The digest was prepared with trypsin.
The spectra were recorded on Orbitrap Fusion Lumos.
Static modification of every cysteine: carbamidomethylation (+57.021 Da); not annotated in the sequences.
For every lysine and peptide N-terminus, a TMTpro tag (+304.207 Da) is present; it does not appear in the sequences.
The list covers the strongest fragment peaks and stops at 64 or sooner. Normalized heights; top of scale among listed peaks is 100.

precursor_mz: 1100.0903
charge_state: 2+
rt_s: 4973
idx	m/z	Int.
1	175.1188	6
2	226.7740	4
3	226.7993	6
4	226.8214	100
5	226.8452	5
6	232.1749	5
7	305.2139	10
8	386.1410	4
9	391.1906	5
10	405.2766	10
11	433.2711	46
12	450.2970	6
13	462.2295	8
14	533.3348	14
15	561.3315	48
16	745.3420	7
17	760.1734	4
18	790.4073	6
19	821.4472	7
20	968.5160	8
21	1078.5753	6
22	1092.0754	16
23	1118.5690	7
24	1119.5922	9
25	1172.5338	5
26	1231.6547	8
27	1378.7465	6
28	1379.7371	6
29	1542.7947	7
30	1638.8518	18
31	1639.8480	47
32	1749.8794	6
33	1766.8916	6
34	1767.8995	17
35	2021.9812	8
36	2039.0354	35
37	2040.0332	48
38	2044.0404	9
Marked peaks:
175.1188 y1
391.1906 y3
462.2295 y4
790.4073 y7
1118.5690 y10
1231.6547 y11
1378.7465 y12
1766.8916 y15
433.2711 b1
561.3315 b2
821.4472 b4
968.5160 b5
1638.8518 b11
1749.8794 y15-NH3
405.2766 a1
533.3348 a2
305.2139 tag ion
Assignment: QQPYFLNTLQTVASER
Match confidence: 0.99
Alternatives: n/a
Elemental formula: C92[13C]7H156N24[15N]2O30; Mass error: +0.2 ppm; Bonds covered: 10 of 15; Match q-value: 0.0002; Measured neutral mass: 2198.166 Da